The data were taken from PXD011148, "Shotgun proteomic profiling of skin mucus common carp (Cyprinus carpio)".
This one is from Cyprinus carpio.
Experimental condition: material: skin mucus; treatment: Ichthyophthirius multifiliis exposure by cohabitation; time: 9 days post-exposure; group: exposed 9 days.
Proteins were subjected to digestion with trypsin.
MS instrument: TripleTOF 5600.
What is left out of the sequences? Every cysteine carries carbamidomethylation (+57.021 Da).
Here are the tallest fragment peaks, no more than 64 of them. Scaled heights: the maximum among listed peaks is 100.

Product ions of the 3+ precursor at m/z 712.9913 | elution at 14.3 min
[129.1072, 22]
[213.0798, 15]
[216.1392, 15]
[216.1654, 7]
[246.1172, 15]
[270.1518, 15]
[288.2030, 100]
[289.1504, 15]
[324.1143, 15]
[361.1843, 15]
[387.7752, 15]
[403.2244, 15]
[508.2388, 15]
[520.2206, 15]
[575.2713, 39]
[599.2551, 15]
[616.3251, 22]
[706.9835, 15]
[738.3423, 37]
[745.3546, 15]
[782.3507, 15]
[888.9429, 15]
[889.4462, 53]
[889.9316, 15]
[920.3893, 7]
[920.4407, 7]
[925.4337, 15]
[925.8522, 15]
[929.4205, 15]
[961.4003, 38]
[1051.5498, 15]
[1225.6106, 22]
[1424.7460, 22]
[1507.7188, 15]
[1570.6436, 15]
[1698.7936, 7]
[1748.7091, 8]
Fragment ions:
- y2, 288.2030
- y3, 403.2244
- y5, 575.2713
- y6, 738.3423
- y16 2+, 961.4003
- b4, 508.2388
- b3-H2O, 361.1843
- p-H2O 3+, 706.9835
Ranking:
#1 SKYEEM[+15.9949]QSSANKYGDDLR, probability 90%
Chemical formula: C88H137N25O35S; Precursor error: +4.3 ppm; Backbone bonds with an ion: 6 of 17; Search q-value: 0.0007; Precursor neutral mass: 2135.952 Da; Residues whose order the peaks leave open: S1-K2, Y3-E4, E5-K12, G14-D15, L17-R18